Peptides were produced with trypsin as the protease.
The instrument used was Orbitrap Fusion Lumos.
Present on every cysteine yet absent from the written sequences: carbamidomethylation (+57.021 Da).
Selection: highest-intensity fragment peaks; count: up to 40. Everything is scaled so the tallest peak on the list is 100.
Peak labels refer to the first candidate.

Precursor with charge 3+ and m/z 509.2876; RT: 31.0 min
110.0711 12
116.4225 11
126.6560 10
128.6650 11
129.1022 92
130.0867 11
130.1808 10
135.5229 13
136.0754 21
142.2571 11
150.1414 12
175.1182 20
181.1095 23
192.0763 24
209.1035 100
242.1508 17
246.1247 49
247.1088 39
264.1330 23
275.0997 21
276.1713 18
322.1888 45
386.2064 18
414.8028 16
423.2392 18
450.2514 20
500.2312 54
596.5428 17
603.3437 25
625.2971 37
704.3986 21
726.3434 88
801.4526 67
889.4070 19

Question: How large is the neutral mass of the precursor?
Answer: 1524.841 Da, found by subtracting 1.00728 from the m/z and multiplying the difference by 3.

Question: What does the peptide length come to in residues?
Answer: A total of 13 residues.

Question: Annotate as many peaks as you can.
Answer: y(5) (603.3437) | y(6) (704.3986) | y(7) (801.4526) | b(2) (209.1035) | b(3) (322.1888) | b(4) (450.2514) | y(1)-H2O (129.1022) | y(1)-NH3 (130.0867) | y(3)-NH3 (386.2064) | a(2) (181.1095) | immonium H (110.0711)

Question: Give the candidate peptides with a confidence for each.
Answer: {"AHIQFKPTLSQQK": 0.99}

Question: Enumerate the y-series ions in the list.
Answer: y5, y6 and y7.

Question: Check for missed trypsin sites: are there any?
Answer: None were missed.

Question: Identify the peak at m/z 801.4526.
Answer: The ion y(7) accounts for m/z 801.4526: the last 7 residues (PTLSQQK), charge 1+.

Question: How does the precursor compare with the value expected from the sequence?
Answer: A theoretical m/z of 509.2877 puts the error at -0.2 ppm.